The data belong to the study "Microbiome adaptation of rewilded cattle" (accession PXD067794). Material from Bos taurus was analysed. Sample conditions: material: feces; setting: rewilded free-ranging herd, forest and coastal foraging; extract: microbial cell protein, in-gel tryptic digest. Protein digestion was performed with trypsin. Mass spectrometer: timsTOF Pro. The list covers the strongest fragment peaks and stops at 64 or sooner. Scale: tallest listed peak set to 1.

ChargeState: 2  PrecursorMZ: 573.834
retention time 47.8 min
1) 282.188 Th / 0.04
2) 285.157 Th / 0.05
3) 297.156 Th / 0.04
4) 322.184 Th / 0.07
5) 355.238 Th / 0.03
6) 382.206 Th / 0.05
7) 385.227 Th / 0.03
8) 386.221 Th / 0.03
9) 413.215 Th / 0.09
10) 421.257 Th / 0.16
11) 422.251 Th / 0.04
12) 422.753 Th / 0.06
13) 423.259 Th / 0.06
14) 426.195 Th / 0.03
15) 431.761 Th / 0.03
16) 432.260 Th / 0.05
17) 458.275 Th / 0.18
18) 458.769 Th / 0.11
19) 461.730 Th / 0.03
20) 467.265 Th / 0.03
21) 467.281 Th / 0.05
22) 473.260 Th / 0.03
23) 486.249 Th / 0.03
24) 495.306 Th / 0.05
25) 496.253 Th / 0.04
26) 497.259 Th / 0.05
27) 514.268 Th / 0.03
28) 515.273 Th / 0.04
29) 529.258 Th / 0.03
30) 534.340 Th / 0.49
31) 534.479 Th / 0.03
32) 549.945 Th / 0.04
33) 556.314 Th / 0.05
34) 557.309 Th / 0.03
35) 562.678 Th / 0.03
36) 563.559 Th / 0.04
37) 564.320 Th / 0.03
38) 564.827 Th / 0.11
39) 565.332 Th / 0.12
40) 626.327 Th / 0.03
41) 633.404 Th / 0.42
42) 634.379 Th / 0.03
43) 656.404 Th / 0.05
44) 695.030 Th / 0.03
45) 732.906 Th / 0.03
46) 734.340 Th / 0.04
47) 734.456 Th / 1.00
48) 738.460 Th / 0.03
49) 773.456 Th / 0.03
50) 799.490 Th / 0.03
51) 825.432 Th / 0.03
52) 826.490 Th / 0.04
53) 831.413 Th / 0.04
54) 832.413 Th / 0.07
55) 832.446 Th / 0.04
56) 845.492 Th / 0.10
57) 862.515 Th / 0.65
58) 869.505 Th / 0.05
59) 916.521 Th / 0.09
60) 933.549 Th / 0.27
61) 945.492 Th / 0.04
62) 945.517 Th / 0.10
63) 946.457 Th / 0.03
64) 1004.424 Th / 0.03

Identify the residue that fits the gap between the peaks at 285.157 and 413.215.
A gap of 128.058 fits glutamine (Q), residue mass 128.059.

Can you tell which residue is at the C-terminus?
Arginine, R.

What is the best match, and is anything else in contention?
GGVAQTVLVFR, secure, 99%

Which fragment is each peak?
322.184 (y2+); 421.257 (y3+); 534.340 (y4+); 633.404 (y5+); 734.456 (y6+); 862.515 (y7+); 431.761 (y7++); 933.549 (y8+); 467.281 (y8++); 285.157 (b4+); 413.215 (b5+); 514.268 (b6+); 845.492 (y7-NH3+); 422.753 (y7-H2O++); 916.521 (y8-NH3+); 458.275 (y8-H2O++); 458.769 (y8-NH3++); 496.253 (b6-H2O+); 564.827 (prec-H2O++); 423.259 (y7-H2O++ M+1); 565.332 (prec-H2O++ M+1)

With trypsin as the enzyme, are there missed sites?
No, none.

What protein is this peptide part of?
Primary amine oxidase, liver isozyme (Q29437), residues 452 to 462; it is shared, with other genes numbering 1.